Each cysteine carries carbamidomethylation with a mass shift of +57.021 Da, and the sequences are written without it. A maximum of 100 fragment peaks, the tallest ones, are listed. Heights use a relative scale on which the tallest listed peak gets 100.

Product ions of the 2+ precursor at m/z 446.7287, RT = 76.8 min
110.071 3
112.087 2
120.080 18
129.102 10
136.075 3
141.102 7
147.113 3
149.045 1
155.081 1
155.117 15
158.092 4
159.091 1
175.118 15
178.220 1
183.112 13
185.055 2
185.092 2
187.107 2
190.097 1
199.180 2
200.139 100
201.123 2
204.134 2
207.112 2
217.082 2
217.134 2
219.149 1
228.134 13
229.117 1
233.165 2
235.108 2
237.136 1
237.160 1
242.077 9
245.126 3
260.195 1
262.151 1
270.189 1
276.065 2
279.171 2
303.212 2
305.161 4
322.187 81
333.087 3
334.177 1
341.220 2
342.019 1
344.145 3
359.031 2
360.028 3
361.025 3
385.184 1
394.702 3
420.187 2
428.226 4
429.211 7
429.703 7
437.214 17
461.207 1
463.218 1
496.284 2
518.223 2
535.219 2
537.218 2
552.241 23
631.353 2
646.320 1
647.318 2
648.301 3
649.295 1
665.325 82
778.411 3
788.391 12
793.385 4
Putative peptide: NILDDFR - 0.99
Modified residues: none | Calculated mass: 891.4450 Da | Precursor error: -2.4 ppm | Explained intensity: 69% | Protein: Dolichyl-diphosphooligosaccharide--protein glycosyltransferase subunit STT3B (STT3B, Q8TCJ2) | Protein's organism: Homo sapiens | Observed mass: 891.443 Da
Interpreted peaks: 112.087: Imm-R-NH3 | 120.080: Imm-F | 158.092: y1-NH3 | 175.118: y1 | 200.139: a2 | 201.123: int LD-CO | 228.134: b2 | 229.117: int LD | 305.161: y2-NH3 | 322.187: y2 | 341.220: b3 | 344.145: int LDD | 420.187: y3-NH3 | 437.214: y3 | 535.219: y4-NH3 | 552.241: y4 | 647.318: y5-H2O | 648.301: y5-NH3 | 665.325: y5 | 778.411: y6

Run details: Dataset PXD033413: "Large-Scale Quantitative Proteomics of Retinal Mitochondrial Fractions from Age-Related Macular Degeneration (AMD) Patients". The sample material stems from Homo sapiens. The protease used was trypsin. Acquisition instrument: Orbitrap Fusion Lumos.